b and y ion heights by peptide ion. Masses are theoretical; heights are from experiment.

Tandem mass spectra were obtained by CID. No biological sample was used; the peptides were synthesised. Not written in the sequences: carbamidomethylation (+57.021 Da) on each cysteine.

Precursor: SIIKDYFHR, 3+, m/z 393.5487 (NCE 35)
156.593 (rel. 1) [y2²⁺] | 175.119 (rel. 2) [y1] | 201.123 (rel. 7) [b2] | 230.127 (rel. 1) [y3²⁺]
279.168 (rel. 1) [b5²⁺] | 312.178 (rel. 19) [y2] | 314.207 (rel. 1) [b3] | 360.700 (rel. 1) [b6²⁺]
369.172 (rel. 1) [y5²⁺] | 433.219 (rel. 6) [y6²⁺] | 434.234 (rel. 4) [b7²⁺] | 442.302 (rel. 1) [b4]
459.246 (rel. 3) [y3] | 489.761 (rel. 100) [y7²⁺] | 502.764 (rel. 1) [b8²⁺] | 546.303 (rel. 2) [y8²⁺]
557.329 (rel. 5) [b5] | 622.310 (rel. 1) [y4] | 720.393 (rel. 2) [b6] | 737.337 (rel. 6) [y5]
865.432 (rel. 1) [y6] | 867.461 (rel. 1) [b7]

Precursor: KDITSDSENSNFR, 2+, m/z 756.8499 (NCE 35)
244.129 (rel. 7) [b2] | 322.187 (rel. 6) [y2] | 330.664 (rel. 1) [b6²⁺] | 357.213 (rel. 12) [b3]
374.180 (rel. 1) [b7²⁺] | 427.194 (rel. 1) [y7²⁺] | 436.230 (rel. 4) [y3] | 438.701 (rel. 1) [b8²⁺]
458.261 (rel. 7) [b4] | 484.707 (rel. 1) [y8²⁺] | 495.722 (rel. 1) [b9²⁺] | 523.262 (rel. 12) [y4]
528.223 (rel. 1) [y9²⁺] | 539.238 (rel. 1) [b10²⁺] | 545.293 (rel. 5) [b5] | 578.747 (rel. 1) [y10²⁺]
596.260 (rel. 1) [b11²⁺] | 635.289 (rel. 1) [y11²⁺] | 637.305 (rel. 30) [y5] | 660.320 (rel. 39) [b6]
669.794 (rel. 1) [b12²⁺] | 692.802 (rel. 1) [y12²⁺] | 766.348 (rel. 14) [y6] | 853.380 (rel. 100) [y7]
876.395 (rel. 10) [b8] | 968.407 (rel. 41) [y8] | 990.437 (rel. 5) [b9] | 1055.439 (rel. 74) [y9]
1077.469 (rel. 2) [b10] | 1156.487 (rel. 75) [y10] | 1191.512 (rel. 3) [b11] | 1269.571 (rel. 37) [y11]
1338.581 (rel. 4) [b12] | 1384.598 (rel. 46) [y12]

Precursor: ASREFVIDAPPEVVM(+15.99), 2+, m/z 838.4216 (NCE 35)
265.122 (rel. 4) [y2] | 315.178 (rel. 2) [b3] | 364.190 (rel. 1) [y3] | 402.224 (rel. 1) [b7²⁺]
444.220 (rel. 1) [b4] | 493.233 (rel. 5) [y4] | 495.256 (rel. 1) [b9²⁺] | 590.285 (rel. 6) [y5]
591.289 (rel. 12) [b5] | 592.309 (rel. 5) [b11²⁺] | 687.338 (rel. 100) [y6] | 690.357 (rel. 29) [b6]
758.375 (rel. 18) [y7] | 759.387 (rel. 18) [y13²⁺] | 802.903 (rel. 7) [y14²⁺] | 803.441 (rel. 28) [b7]
873.402 (rel. 12) [y8] | 918.468 (rel. 19) [b8] | 986.486 (rel. 12) [y9] | 989.505 (rel. 82) [b9]
1085.555 (rel. 2) [y10] | 1086.558 (rel. 6) [b10] | 1183.611 (rel. 1) [b11] | 1232.623 (rel. 1) [y11]
1312.653 (rel. 3) [b12] | 1361.666 (rel. 1) [y12] | 1411.722 (rel. 6) [b13] | 1510.790 (rel. 2) [b14]